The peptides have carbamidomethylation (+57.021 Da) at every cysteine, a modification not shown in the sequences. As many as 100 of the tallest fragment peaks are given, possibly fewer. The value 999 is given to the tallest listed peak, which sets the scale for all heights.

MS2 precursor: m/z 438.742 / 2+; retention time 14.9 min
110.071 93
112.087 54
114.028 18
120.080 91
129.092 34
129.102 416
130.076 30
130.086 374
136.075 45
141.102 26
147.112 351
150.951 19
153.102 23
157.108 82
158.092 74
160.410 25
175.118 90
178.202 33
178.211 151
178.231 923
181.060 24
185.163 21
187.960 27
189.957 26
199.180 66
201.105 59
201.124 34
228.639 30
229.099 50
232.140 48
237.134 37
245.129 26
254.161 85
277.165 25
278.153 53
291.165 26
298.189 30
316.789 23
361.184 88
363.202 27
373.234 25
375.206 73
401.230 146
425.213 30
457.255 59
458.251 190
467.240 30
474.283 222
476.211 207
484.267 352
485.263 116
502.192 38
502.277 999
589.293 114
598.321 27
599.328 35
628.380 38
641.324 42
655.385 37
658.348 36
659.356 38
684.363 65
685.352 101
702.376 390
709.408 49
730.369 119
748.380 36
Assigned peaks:
147.112	y1+ +K
278.153	y2+ +M
375.206	y3+ +P
254.161	b2+ +RP
401.230	b3+ +F
502.277	b4+ +T
599.328	b5+ +P
730.369	b6+ +M
129.102	y1-H2O+
130.086	y1-NH3+
237.134	b2-NH3+
484.267	b4-H2O+
291.165	b5-H2O++
373.234	a3+
474.283	a4+
702.376	a6+
201.105	internal-PM-CO
229.099	internal-PM
245.129	internal-PF
112.087	immonium R-NH3
120.080	immonium F
Peptide call: RPFTPMK [0.98]
Calculated mass: 875.4687 Da
Explained intensity: 54%
Bond coverage: 5 of 6
Neutral mass: 875.469 Da

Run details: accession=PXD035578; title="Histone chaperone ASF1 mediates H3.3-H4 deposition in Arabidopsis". Organism of origin: Arabidopsis thaliana. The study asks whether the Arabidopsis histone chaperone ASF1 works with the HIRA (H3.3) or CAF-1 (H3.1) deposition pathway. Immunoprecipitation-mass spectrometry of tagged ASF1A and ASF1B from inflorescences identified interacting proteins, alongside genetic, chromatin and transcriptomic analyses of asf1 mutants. Recorded for this sample: strain: Col-0; method: IP-MS, 140 min gradient, Orbitrap. Digestion enzyme: trypsin. These are HCD spectra.